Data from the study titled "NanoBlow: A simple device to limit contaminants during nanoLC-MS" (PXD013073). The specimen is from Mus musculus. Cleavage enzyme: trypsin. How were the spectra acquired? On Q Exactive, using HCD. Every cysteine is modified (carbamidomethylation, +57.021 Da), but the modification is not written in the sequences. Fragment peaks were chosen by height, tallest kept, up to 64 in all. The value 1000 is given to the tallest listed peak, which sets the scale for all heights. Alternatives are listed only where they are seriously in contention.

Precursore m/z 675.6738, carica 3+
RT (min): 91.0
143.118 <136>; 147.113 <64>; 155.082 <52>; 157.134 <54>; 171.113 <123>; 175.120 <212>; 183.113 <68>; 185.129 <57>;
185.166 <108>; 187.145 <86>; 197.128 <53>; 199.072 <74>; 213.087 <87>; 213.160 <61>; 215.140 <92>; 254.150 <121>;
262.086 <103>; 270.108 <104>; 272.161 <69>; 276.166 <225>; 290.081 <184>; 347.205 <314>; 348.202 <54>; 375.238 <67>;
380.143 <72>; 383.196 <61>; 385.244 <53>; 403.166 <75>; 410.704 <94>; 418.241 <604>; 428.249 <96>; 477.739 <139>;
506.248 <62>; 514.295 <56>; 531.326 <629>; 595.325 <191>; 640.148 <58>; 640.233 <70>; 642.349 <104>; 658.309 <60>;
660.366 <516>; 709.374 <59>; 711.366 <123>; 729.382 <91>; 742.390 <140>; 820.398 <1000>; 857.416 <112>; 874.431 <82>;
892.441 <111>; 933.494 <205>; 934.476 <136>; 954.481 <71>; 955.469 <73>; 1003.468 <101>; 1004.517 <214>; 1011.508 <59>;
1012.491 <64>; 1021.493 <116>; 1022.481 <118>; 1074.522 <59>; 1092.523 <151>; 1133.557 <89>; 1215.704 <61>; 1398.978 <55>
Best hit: VATLEQSYEALCELAATR (near certain)
Error: +5.5 ppm; Matched intensity: 73%; Cleavages seen: 16 of 17; Species: Mus musculus; Measured neutral mass: 2024.000 Da
Matched peaks:
a2: 143.118
int AL-28: 157.134
b2: 171.113
y1: 175.120
int AL: 185.129
int TL-28: 187.145
int TL-18: 197.128
int TL: 215.140
b3-18: 254.150
int CE-28: 262.086
b3: 272.161
y2: 276.166
int CE: 290.081
y3: 347.205
int SYE: 380.143
b4: 385.244
int LCE: 403.166
y7^2+: 410.704
y4: 418.241
b5: 514.295
y5: 531.326
b6: 642.349
y6: 660.366
b7-18: 711.366
b7: 729.382
y7: 820.398
b8-18: 874.431
b8: 892.441
y8: 933.494
y17-18^2+: 954.481
b9-18: 1003.468
y9: 1004.517
b9: 1021.493
b10-18: 1074.522
b10: 1092.523
y10: 1133.557